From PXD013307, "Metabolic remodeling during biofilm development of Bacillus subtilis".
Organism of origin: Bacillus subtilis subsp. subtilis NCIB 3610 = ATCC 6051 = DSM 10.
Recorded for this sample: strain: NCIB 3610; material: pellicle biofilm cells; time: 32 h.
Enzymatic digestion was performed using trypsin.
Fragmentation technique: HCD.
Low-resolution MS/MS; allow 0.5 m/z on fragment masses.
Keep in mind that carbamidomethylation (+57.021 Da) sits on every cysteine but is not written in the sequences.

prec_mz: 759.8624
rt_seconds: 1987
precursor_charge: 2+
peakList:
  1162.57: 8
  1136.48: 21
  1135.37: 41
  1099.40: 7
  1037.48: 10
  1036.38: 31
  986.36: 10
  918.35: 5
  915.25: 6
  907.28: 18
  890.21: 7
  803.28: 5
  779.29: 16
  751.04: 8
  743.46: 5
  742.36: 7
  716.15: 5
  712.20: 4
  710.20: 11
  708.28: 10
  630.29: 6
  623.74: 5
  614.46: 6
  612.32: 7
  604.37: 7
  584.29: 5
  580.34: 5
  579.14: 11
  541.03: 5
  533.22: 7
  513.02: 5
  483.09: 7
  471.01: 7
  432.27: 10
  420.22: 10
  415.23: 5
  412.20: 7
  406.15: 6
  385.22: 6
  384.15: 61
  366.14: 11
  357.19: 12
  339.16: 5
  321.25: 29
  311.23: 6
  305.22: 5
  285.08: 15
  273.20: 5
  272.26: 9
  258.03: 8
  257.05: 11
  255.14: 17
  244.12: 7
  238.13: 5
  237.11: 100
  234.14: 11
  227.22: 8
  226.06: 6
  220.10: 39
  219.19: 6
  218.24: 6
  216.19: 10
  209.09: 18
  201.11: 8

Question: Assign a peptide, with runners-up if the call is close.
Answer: VHFVEQAEFCPR [99%]

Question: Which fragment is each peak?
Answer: 272.26 y2; 432.27 y3; 579.14 y4; 708.28 y5; 779.29 y6; 907.28 y7; 1036.38 y8; 1135.37 y9; 710.20 y11^2; 237.11 b2; 384.15 b3; 483.09 b4; 612.32 b5; 255.14 y2-17; 415.23 y3-17; 219.19 b2-18; 366.14 b3-18; 209.09 a2; 584.29 a5; 385.22 b3 M+1; 580.34 y4 M+1; 1037.48 y8 M+1; 1136.48 y9 M+1